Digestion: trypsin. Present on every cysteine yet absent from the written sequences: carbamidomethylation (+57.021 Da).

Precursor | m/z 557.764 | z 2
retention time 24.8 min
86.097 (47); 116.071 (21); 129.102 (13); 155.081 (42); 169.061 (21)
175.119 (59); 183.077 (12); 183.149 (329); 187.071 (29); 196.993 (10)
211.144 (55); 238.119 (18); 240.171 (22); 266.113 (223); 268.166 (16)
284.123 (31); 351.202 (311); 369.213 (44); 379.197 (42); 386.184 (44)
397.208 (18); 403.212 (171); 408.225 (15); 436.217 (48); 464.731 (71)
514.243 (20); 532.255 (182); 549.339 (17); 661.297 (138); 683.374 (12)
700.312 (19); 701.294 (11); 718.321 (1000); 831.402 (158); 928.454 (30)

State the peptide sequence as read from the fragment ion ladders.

The precursor at m/z 557.764 with charge 2+ has a neutral mass of 1113.513 Da.

y ladder, read from the C-terminal end, beginning with water plus a proton (19.018):
y1 175.119: +156.101 = R
y3 403.212: +228.093 = a gap that could be D + L/I, or E + V, or M + P, or N + N
y4 532.255: +129.043 = E
y5 661.297: +129.042 = E
y6 718.321: +57.024 = G
y7 831.402: +113.081 = L/I
y8 928.454: +97.052 = P
Last y ion to MH+: 186.07 = a gap that could be W, or A + D, or E + G

Starting from a proton (1.007), the b series reads from the N-terminus:
b? 187.071: +186.064 = a gap that could be W, or A + D, or E + G
b? 284.123: +97.052 = P
b? 397.208: +113.085 = L/I

The steps fix {186.064}PLGEE{228.093}R, where a mass stands for residues that they leave open. Each L may be isoleucine.

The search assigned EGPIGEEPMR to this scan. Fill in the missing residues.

Gap 186.064 -> EG (186.064)
Gap 228.093 -> PM (228.093)
Total: 1113.512 Da calculated, 1113.513 Da from the precursor.

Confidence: very strong
Fragment annotation: imm. L/I = 86.10 | internal-GP = 155.08 | b2-H2O = 169.06 | y1 = 175.12 | internal-PI-CO = 183.15 | b2 = 187.07 | internal-PI = 211.14 | b3-H2O = 266.11 | internal-GPI = 268.17 | b3 = 284.12 | a4 = 369.21 | b4-H2O = 379.20 | y3-NH3 = 386.18 | b4 = 397.21 | y3 = 403.21 | b5-H2O = 436.22 | y8++ = 464.73 | y4-H2O = 514.24 | y4 = 532.26 | y5 = 661.30 | y6-H2O = 700.31 | y6-NH3 = 701.29 | y6 = 718.32 | y7 = 831.40 | y8 = 928.45